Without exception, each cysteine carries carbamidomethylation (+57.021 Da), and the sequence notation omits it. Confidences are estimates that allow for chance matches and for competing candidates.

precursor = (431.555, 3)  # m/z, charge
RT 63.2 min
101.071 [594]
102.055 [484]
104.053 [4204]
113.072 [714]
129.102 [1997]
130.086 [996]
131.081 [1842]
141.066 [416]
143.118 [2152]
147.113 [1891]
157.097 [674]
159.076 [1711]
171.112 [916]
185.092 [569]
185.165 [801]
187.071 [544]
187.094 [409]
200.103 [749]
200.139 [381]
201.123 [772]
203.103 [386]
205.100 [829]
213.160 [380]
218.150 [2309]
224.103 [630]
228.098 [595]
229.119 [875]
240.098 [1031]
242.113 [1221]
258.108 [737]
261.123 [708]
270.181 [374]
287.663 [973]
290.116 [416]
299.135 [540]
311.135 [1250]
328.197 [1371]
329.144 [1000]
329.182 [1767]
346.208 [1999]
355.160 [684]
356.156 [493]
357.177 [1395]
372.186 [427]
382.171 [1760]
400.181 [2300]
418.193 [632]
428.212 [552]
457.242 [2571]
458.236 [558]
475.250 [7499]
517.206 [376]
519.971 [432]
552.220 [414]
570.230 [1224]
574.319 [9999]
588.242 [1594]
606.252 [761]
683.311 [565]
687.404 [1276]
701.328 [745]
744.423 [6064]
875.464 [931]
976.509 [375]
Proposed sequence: ASGTTMGLVEQAK
Estimated probability: 99%
Modifications: none | Monoisotopic mass: 1291.6442 Da | Matched intensity: 85% | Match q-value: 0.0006 | Protein: Calcium/calmodulin-dependent protein kinase type II subunit beta (CAMK2B, Q13554) | Residues: 330-342 | Taxon: Homo sapiens | Precursor neutral mass: 1291.643 Da | Cleavage: one end was not made by the enzyme
Marked peaks:
* 147.113 = y1+
* 218.150 = y2+
* 346.208 = y3+
* 475.250 = y4+
* 574.319 = y5+
* 287.663 = y5++
* 687.404 = y6+
* 744.423 = y7+
* 875.464 = y8+
* 976.509 = y9+
* 159.076 = b2+
* 418.193 = b5+
* 606.252 = b7+
* 129.102 = y1-H2O+
* 130.086 = y1-NH3+
* 200.139 = y2-H2O+
* 201.123 = y2-NH3+
* 328.197 = y3-H2O+
* 329.182 = y3-NH3+
* 457.242 = y4-H2O+
* 141.066 = b2-H2O+
* 299.135 = b4-H2O+
* 400.181 = b5-H2O+
* 588.242 = b7-H2O+
* 701.328 = b8-H2O+
* 131.081 = a2+
* 143.118 = internal GL-CO
* 171.112 = internal GL
* 185.092 = internal TT-H2O
* 185.165 = internal LV-CO
* 200.103 = internal QA
* 203.103 = internal TT
* 213.160 = internal LV
* 229.119 = internal VE
* 240.098 = internal EQ-H2O
* 258.108 = internal EQ
* 270.181 = internal GLV
* 290.116 = internal TMG
* 311.135 = internal EQA-H2O
* 329.144 = internal EQA
* 357.177 = internal VEQ
* 428.212 = internal VEQA
* 101.071 = Imm-Q
* 102.055 = Imm-E
* 104.053 = Imm-M

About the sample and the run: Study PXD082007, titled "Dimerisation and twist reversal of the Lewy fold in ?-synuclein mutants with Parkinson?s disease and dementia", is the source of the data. The sample was prepared from Homo sapiens. Sarkosyl-insoluble pellets dissolved in hexafluoroisopropanol, dried, reduced/alkylated in urea, digested with Lys-C then trypsin, desalted on C18/Poros R3 stage tips; label-free LC-MS/MS on Q Exactive Plus Orbitrap. Sample details: material: brain; extract: sarkosyl-insoluble fraction; method: label-free LC-MS/MS, Q Exactive Plus. Peptides were generated by digestion with trypsin. The experiment used HCD for fragmentation.